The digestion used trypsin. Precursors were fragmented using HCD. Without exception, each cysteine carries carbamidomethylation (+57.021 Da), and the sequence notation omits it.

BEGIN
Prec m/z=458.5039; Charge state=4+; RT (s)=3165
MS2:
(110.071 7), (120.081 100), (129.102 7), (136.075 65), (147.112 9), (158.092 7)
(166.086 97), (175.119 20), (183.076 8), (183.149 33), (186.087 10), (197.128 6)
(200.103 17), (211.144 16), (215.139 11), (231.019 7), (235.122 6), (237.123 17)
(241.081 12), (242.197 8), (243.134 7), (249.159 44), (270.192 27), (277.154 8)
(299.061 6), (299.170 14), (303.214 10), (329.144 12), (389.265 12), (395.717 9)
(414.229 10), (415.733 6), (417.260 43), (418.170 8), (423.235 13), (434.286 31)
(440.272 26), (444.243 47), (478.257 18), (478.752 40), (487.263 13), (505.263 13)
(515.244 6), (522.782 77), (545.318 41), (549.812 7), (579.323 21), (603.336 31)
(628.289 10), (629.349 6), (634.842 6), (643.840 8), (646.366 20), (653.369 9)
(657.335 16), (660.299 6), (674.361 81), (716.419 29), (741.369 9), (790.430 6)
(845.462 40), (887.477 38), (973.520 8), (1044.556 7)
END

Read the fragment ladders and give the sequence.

The precursor at m/z 458.5039, charge 4+, has a neutral mass of 1829.986 Da.

Series: y; read from: C-terminus; start: water plus a proton (19.018):
y1 175.119: +156.101 = R
y2 303.214: +128.095 = K
y3 440.272: +137.058 = H
y4 603.336: +163.064 = Y
y5 716.419: +113.083 = L/I
y6 845.462: +129.043 = E
y7 973.520: +128.058 = Q
y8 1044.556: +71.036 = A
Between the last y ion and the whole peptide (MH+): 786.44 = an open gap

b series, read from the N-terminus, beginning at a proton (1.007):
b2 270.192: +269.185 = possibly L/I + R
b3 417.260: +147.068 = F
b4 545.318: +128.058 = Q
b5 674.361: +129.043 = E

b 674.361 plus y 1044.556 differs from the neutral mass plus two protons by 113.08 = L/I

These singly charged ions give only part of the sequence: [269.185]FQELAQELYHKR. Each L may be isoleucine.

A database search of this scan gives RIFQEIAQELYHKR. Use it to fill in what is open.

269.185 Da is RI, whose residues add up to 269.185.
Whole peptide: calculated 1829.990 Da, measured 1829.986.

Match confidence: 99%
Identified fragments: 110.071 -> immonium H | 120.081 -> immonium F | 136.075 -> immonium Y | 158.092 -> y1-NH3 | 175.119 -> y1 | 200.103 -> internal AQ | 215.139 -> internal EI-CO | 242.197 -> a2 | 243.134 -> internal EI | 249.159 -> internal LY-CO | 270.192 -> b2 | 277.154 -> internal LY | 303.214 -> y2 | 329.144 -> internal AQE | 389.265 -> a3 | 414.229 -> y6-H2O^2 | 417.260 -> b3 | 423.235 -> y6^2 | 440.272 -> y3 | 478.257 -> y7-H2O^2 | 478.752 -> y7-NH3^2 | 487.263 -> y7^2 | 522.782 -> y8^2 | 545.318 -> b4 | 579.323 -> y9^2 | 603.336 -> y4 | 634.842 -> y10-H2O^2 | 643.840 -> y10^2 | 646.366 -> a5 | 657.335 -> b5-NH3 | 674.361 -> b5 | 716.419 -> y5 | 845.462 -> y6 | 973.520 -> y7 | 1044.556 -> y8